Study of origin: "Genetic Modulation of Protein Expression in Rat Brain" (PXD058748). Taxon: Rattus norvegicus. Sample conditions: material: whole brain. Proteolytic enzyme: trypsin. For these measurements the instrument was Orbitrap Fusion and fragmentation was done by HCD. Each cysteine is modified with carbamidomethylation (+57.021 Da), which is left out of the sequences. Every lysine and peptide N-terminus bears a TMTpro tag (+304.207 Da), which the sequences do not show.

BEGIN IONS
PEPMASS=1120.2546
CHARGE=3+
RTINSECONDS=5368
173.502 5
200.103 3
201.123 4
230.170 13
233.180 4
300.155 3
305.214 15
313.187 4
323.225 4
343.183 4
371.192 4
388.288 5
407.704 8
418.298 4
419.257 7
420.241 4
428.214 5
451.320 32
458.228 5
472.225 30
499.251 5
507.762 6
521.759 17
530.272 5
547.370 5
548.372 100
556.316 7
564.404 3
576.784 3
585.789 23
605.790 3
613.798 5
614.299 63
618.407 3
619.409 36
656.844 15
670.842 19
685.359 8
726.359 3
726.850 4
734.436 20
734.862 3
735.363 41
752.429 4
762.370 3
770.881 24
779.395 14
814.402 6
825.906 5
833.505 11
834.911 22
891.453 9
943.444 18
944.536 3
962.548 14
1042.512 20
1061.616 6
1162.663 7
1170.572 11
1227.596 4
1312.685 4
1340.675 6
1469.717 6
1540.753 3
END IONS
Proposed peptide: NHEEEVQGLEAQIASSGLTVEVDAPK, firm
Elemental formula: C132[13C]14H238N34[15N]4O51
Theoretical neutral mass: 3357.7549 Da
Bonds covered: 21 of 25
Protein: Keratin, type I cytoskeletal 18 (Krt18, Q5BJY9)
Species: Rattus norvegicus
Order taken from the database: A14-L18
Matched peaks: int AQ 200.103; int TV 201.123; int GLE 300.155; intact tag 305.214; int AQI 313.187; b3(2+) 343.183; int GLEA 371.192; b4(2+) 407.704; b1 419.257; int QGLE 428.214; y1 451.320; b5(2+) 472.225; b6(2+) 521.759; y2 548.372; b2 556.316; b7-H2O(2+) 576.784; b7(2+) 585.789; b8-NH3(2+) 605.790; b8(2+) 614.299; y3 619.409; b9(2+) 670.842; b3 685.359; b10-H2O(2+) 726.359; b10-NH3(2+) 726.850; y4 734.436; b10(2+) 735.363; b11-NH3(2+) 762.370; b11(2+) 770.881; b4 814.402; b12-H2O(2+) 825.906; y5 833.505; b12(2+) 834.911; b13(2+) 891.453; b5 943.444; y6-H2O 944.536; y6 962.548; b6 1042.512; y7 1061.616; y8 1162.663; b7 1170.572; b8 1227.596; a9 1312.685; b9 1340.675; b10 1469.717; b11 1540.753